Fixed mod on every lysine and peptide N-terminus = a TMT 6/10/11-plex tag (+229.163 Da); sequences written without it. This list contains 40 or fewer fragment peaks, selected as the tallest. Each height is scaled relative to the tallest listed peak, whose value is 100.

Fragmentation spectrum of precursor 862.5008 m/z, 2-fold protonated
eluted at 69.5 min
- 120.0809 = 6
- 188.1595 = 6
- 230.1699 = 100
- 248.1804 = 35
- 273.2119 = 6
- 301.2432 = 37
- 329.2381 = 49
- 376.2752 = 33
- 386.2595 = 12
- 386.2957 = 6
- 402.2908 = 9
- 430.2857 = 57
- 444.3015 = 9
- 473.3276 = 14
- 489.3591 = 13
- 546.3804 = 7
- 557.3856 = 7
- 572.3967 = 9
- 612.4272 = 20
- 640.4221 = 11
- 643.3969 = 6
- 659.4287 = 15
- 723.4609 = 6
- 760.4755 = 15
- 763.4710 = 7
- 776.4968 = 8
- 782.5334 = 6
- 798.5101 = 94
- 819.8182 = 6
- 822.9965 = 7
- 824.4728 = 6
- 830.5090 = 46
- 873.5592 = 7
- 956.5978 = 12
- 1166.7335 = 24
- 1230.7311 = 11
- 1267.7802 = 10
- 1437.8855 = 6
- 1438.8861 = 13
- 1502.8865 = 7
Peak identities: 376.2752: y1 | 489.3591: y2 | 824.4728: y5 | 329.2381: b1 | 430.2857: b2 | 640.4221: b4 | 572.3967: y3-64 | 659.4287: y4-64 | 760.4755: y5-64 | 873.5592: y6-64 | 1230.7311: y9-64 | 723.4609: b5-64 | 301.2432: a1 | 402.2908: a2 | 612.4272: a4 | 830.5090: prec-64^2 | 230.1699: intact tag
Interpretation: VTPIM(ox)ITSM(ox)LK
Posterior probability: 99%
Mods: oxidation on M5 and oxidation on M9
Chemical formula: C71[13C]8H140N14[15N]2O21S2
Calculated monoisotopic mass: 1723.0029 Da
Mass error: -9.2 ppm
Share of listed intensity explained: 59%
Protein match: Titin (TTN, A0A5F5PKC5)
Species: Equus caballus
Precursor neutral mass: 1722.987 Da
Stretches of unproven order: P3-I4, M5-I6, T7-M9

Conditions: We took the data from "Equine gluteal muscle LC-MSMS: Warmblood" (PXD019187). Sample source (organism): Equus caballus. Conditions of this sample: strain: Warmblood; material: gluteus medius muscle; mixed groups: myofibrillar myopathy and control horses in one TMT10 set; extract: RIPA buffer protein extract, tryptic peptides. Digestion protease: trypsin. What were the spectra measured on? Q Exactive HF.